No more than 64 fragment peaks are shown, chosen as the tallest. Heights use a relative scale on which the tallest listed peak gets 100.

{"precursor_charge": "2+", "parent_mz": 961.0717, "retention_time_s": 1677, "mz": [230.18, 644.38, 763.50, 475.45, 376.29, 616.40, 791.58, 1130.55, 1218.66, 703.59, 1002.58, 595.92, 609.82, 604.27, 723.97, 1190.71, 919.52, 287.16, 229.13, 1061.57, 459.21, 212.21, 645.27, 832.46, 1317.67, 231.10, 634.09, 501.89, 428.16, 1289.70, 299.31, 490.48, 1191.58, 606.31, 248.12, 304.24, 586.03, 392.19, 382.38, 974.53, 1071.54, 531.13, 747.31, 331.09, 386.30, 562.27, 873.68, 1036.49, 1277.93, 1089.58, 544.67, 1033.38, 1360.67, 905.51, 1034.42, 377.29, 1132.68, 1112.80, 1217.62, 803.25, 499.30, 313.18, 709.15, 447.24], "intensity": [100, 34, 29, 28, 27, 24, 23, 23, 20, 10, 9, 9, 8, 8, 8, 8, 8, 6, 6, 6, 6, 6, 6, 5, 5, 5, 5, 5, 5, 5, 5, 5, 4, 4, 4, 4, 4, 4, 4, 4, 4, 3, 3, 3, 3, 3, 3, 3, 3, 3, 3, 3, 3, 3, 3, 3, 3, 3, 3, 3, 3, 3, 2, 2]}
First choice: [TMT6plex]-GK[TMT6plex]FPNSEVEVK[TMT6plex]
Estimated confidence: firm, 99%
Mods: a TMT 6/10/11-plex tag on the N-terminus, a TMT 6/10/11-plex tag on K2 and a TMT 6/10/11-plex tag on K11
Chemical formula: C79[13C]12H148N17[15N]3O24
Monoisotopic mass: 1920.1289 Da
Protein: Carboxypeptidase A1 (Cpa1, Q7TPZ8)
Stretches of unproven order: P4-N5
Matched peaks:
y1	376.29
y2	475.45
y3	604.27
y4	703.59
y5	832.46
y6	919.52
y8	1130.55
b1	287.16
b2	644.38
b3	791.58
b5	1002.58
b6	1089.58
b7	1218.66
b7^2	609.82
b8	1317.67
b6-18	1071.54
a2	616.40
a3	763.50
a7	1190.71
a8	1289.70
y1+i	377.29
b2+i	645.27

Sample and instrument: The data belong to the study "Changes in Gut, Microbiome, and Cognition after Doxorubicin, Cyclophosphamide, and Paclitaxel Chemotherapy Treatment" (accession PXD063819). The sample derives from Mus musculus. Protease for the digest: trypsin. Instrument = Orbitrap Eclipse. Fragment tolerance: 0.5 m/z.